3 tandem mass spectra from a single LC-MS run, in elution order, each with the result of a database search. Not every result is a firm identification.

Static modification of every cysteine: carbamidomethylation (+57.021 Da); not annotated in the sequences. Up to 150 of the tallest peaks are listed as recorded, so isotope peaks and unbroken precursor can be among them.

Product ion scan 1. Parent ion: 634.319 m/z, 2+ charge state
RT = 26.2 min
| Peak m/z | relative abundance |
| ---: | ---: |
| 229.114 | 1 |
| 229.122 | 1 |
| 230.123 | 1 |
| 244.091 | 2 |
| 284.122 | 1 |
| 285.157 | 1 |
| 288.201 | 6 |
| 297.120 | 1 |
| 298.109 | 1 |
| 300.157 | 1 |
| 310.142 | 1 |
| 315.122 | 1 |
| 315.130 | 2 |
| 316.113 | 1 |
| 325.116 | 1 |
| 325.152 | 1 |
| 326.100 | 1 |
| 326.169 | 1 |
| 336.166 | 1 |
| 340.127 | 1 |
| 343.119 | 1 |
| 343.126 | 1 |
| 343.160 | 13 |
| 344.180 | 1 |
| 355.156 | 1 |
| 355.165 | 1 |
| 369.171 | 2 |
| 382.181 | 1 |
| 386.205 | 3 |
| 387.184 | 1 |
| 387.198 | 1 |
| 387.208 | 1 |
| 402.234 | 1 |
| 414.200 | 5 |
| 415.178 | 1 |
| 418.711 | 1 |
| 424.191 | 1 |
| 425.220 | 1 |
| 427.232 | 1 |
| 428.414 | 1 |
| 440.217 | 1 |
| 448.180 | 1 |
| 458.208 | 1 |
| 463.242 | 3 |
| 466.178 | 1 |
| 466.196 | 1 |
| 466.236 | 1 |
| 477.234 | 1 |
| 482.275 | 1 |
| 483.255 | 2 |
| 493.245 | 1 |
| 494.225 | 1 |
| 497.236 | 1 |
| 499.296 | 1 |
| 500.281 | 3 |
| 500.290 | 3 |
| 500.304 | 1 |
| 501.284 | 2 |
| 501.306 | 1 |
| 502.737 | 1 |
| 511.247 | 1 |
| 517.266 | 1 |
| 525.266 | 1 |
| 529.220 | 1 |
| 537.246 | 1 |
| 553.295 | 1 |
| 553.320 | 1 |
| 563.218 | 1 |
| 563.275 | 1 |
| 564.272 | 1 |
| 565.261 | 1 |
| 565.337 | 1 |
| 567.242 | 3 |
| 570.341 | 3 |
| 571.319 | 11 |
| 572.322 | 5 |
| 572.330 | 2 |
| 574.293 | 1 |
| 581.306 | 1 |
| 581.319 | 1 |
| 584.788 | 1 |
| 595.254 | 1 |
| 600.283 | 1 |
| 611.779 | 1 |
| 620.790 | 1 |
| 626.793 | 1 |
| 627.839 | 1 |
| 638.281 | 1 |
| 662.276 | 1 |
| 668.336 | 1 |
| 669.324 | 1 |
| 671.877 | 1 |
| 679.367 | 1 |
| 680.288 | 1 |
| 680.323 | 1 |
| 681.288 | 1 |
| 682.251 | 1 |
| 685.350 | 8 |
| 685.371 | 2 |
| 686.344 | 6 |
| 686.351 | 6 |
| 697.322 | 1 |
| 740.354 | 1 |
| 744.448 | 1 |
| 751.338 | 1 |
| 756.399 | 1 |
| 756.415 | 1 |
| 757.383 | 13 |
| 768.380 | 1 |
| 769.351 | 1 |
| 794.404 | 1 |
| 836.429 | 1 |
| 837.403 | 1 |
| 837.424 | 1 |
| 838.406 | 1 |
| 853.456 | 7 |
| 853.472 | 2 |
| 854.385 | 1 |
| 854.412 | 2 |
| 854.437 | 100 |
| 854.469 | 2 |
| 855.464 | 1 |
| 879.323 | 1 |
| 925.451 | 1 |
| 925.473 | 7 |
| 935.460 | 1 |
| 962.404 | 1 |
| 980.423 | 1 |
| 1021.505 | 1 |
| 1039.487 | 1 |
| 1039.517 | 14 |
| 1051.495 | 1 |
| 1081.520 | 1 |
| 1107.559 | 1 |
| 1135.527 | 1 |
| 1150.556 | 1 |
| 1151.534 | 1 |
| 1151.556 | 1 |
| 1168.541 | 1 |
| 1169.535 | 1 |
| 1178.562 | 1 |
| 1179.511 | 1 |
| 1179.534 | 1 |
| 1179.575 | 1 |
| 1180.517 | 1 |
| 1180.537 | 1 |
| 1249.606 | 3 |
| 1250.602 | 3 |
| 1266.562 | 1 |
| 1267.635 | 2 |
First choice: no confident match
Seems to contain ions of: VENAPADAPNIR (2+, m/z 633.83): y2+ 288.201, b3+ 343.160, b4+ 414.200, y4+ 499.296, y7+ 756.399, y8+ 853.456

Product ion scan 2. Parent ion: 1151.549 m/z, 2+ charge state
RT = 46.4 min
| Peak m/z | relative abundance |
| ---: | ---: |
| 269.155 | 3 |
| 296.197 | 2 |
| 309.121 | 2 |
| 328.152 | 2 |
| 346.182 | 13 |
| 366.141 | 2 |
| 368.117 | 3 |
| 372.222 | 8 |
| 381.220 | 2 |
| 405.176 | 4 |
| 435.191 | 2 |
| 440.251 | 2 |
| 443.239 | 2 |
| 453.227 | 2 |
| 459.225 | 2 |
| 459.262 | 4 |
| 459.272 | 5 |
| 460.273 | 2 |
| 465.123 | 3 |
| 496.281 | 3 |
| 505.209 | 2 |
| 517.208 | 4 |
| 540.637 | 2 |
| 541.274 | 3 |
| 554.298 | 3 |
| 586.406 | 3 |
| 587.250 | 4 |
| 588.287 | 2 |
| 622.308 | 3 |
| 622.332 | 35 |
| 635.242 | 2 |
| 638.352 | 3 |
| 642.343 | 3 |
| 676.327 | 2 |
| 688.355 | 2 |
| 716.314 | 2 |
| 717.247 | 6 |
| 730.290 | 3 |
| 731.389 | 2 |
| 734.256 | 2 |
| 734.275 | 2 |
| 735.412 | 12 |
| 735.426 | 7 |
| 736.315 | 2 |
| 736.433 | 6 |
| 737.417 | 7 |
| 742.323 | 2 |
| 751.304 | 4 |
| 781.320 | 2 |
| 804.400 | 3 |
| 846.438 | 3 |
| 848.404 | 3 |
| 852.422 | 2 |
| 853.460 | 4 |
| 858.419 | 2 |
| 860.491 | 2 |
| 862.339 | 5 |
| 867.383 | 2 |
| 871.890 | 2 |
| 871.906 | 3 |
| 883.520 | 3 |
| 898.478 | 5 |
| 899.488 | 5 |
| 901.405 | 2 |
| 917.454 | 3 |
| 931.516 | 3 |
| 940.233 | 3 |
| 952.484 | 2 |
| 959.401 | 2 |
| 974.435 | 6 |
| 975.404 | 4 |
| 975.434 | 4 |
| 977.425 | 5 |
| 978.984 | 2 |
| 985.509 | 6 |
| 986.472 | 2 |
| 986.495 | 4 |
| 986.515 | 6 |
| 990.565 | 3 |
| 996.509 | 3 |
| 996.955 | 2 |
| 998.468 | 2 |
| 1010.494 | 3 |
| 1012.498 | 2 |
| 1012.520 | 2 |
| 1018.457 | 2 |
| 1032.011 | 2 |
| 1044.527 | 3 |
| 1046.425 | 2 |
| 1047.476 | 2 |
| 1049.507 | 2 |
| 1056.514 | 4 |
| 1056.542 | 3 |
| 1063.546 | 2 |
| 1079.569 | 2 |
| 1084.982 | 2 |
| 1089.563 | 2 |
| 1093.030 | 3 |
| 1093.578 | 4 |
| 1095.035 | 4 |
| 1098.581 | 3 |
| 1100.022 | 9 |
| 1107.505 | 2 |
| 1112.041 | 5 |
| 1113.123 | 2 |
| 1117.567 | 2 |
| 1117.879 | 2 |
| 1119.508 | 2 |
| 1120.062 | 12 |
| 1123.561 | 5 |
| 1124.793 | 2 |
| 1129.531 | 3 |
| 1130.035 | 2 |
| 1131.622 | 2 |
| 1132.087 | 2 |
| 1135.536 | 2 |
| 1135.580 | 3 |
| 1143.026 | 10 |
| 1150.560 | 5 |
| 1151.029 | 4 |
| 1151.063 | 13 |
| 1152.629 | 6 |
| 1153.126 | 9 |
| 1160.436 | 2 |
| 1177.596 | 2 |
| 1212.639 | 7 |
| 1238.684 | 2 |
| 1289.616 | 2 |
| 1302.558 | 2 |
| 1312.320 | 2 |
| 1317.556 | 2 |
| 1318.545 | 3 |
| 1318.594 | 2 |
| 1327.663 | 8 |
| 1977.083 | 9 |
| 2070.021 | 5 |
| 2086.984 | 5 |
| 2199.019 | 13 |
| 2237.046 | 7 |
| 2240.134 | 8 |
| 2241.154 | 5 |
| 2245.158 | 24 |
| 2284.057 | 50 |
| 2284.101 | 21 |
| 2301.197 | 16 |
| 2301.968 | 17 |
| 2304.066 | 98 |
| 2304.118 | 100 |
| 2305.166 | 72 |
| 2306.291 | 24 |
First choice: unassigned

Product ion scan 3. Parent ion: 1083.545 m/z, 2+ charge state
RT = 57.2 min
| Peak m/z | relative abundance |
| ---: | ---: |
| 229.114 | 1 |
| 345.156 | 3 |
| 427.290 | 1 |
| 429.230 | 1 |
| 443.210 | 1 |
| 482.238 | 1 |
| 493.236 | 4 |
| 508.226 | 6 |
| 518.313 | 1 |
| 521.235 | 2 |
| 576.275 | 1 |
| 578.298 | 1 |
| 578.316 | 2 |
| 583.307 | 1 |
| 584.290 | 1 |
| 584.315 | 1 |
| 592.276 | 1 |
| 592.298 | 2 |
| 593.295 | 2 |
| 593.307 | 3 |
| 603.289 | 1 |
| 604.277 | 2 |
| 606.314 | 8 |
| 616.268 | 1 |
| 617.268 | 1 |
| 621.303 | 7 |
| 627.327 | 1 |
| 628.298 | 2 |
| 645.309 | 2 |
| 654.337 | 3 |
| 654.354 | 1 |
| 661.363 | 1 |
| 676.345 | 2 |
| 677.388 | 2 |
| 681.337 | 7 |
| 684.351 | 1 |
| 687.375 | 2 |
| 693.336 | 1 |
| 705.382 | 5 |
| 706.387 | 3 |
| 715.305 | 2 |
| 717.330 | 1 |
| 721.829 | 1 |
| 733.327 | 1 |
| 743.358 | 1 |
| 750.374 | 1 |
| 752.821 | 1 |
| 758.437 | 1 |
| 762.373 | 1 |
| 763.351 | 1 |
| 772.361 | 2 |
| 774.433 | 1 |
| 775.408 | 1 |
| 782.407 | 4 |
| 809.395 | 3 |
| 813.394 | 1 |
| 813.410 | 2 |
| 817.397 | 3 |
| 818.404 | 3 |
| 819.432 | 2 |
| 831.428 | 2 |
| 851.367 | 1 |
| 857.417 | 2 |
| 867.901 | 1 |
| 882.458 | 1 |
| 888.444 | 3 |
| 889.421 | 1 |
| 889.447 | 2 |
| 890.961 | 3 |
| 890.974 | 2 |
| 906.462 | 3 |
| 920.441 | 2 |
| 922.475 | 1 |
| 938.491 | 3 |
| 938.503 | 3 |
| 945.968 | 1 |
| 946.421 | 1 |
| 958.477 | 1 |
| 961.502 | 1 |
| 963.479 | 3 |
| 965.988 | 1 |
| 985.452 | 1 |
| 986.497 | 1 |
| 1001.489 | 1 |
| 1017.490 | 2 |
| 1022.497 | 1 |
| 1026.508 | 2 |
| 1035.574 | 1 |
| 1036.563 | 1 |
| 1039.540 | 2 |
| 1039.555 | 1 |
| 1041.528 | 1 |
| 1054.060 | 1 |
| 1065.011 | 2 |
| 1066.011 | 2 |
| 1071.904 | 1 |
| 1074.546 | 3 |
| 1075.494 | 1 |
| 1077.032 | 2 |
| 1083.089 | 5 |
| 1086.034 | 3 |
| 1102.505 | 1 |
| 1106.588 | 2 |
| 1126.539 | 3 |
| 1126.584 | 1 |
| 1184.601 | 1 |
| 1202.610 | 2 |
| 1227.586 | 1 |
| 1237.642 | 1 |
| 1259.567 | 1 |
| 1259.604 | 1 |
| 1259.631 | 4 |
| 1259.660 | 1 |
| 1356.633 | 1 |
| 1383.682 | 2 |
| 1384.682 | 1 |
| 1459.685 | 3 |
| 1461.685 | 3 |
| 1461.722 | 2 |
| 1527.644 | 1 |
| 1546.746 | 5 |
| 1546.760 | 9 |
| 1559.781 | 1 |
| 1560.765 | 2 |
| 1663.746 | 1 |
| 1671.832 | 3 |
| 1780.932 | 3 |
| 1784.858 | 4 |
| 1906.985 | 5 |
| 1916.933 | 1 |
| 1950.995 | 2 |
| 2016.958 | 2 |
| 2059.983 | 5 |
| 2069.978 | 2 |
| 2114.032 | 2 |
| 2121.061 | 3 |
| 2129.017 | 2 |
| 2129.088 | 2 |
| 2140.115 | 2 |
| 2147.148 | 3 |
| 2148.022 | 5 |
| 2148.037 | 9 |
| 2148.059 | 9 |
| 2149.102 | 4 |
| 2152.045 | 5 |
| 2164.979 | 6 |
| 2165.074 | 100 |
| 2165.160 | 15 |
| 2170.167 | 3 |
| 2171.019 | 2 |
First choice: IYTDLVNSGYTGVQATYTAK via the M+1 peak (fairly high)
Formula: C97H149N23O33 | Calculated monoisotopic mass: 2164.0688 Da | Bond coverage: 12 of 19
Fragment ions:
- 583.307: y5+
- 654.337: y6+
- 782.407: y7+
- 938.491: y9+
- 1039.540: y10+
- 1202.610: y11+
- 1259.631: y12+
- 1559.781: y15+
- 1026.508: y19++
- 493.236: b4+
- 606.314: b5+
- 705.382: b6+
- 819.432: b7+
- 906.462: b8+
- 963.479: b9+
- 1126.539: b10+
- 1227.586: b11+
- 1383.682: b13+
- 1184.601: y11-H2O+
- 593.295: y11-NH3++
- 621.303: y12-H2O++
- 1017.490: y19-H2O++
- 687.375: b6-H2O+
- 888.444: b8-H2O+
- 889.421: b8-NH3+
- 578.316: a5+
- 677.388: a6+
- 1074.546: precursor-NH3++
- 2165.074: precursor+
- 584.315: y5+ 13C
- 706.387: b6+ 13C
- 889.447: b8-H2O+ 13C
- 1384.682: b13+ 13C

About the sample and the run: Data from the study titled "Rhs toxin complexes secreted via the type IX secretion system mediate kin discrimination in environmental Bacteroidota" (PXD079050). The sample under study is from Chryseobacterium nematophagum. Recorded for this sample: material: culture supernatant (secreted proteins); genotype: wild type; time: overnight culture; extract: TCA precipitation. Digestion was done with trypsin. Tandem mass spectra were obtained on timsTOF HT.